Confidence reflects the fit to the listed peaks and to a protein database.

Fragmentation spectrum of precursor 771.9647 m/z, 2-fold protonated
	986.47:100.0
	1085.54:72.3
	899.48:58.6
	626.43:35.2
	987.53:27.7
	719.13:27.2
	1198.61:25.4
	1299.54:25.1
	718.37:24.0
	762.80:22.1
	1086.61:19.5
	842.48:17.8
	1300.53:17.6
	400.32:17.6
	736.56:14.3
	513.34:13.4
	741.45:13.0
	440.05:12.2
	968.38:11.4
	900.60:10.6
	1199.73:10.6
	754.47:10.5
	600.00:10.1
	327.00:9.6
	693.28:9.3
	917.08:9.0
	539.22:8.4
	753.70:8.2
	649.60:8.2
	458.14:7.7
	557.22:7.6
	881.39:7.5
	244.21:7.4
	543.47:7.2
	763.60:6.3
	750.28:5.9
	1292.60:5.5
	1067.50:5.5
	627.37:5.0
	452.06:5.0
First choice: ASSVIVSGTDIIRPK
Certainty: confident, 99%
Share of listed intensity explained: 81% | Neutral mass: 1541.915 Da | Order taken from the database: P14-K15
Assignments: y2 (244.21), b4-H2O (327.00), y3 (400.32), b5 (458.14), y4 (513.34), b6-H2O (539.22), y10²⁺ (543.47), b6 (557.22), y11²⁺ (600.00), y5 (626.43), y5 isotope (627.37), y12²⁺ (649.60), y14²⁺ (736.56), y6 (741.45), precursor-H2O²⁺ (762.80), y7 (842.48), y8-H2O (881.39), y8 (899.48), y8 isotope (900.60), y9 (986.47), y9 isotope (987.53), y10-H2O (1067.50), y10 (1085.54), y10 isotope (1086.61), y11 (1198.61), y11 isotope (1199.73), b13 (1299.54), b13 isotope (1300.53)

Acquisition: The sample material stems from Oryza sativa. Recorded for this sample: material: undifferentiated cultured cells; extract: tryptic digest; fraction: SCX fraction 5. Proteins were cut into peptides with trypsin. Data were collected on LTQ Orbitrap. MS2 resolution: low (0.5 m/z tolerance).